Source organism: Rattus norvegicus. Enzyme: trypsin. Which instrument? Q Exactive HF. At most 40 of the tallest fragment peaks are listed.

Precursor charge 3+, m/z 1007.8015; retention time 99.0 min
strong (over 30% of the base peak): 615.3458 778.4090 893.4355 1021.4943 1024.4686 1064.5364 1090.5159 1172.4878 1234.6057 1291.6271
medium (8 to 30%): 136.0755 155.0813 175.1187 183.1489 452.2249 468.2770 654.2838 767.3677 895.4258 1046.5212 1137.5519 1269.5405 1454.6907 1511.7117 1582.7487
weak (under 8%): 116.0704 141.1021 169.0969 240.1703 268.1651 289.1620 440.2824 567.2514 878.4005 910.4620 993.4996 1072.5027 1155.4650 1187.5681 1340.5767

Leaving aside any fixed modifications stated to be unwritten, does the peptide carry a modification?
Modified: yes (a TMTpro tag on the N-terminus and trioxidation on C6).

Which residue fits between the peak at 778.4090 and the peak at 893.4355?
Observed difference: 115.0265. Matching residue: aspartate (D). Residue mass: 115.0269.

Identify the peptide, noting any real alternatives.
(+304.21)-YFYDQC(+47.98)PAVAGYGPIEQLSDYNR
Assignment confidence: high

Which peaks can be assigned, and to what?
175.1187 [y1]; 289.1620 [y2]; 452.2249 [y3]; 567.2514 [y4]; 654.2838 [y5]; 767.3677 [y6]; 895.4258 [y7]; 1024.4686 [y8]; 1137.5519 [y9]; 1234.6057 [y10]; 1291.6271 [y11]; 1454.6907 [y12]; 1511.7117 [y13]; 1582.7487 [y14]; 468.2770 [b1]; 615.3458 [b2]; 778.4090 [b3]; 893.4355 [b4]; 1021.4943 [b5]; 1172.4878 [b6]; 1269.5405 [b7]; 1340.5767 [b8]; 878.4005 [y7-NH3]; 1155.4650 [b6-NH3]; 440.2824 [a1]; 993.4996 [a5]; 141.1021 [PA-CO internal]; 155.0813 [GP internal]; 169.0969 [PA internal]; 268.1651 [PAV internal]; 136.0755 [immonium Y]

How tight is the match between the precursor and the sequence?
The theoretical value, m/z 1007.8014, yields a relative error of +0.1 ppm.

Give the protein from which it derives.
Cytochrome b-c1 complex subunit 1, mitochondrial (Uqcrc1, Q68FY0), residues 448 to 470.

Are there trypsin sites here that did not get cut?
It has none.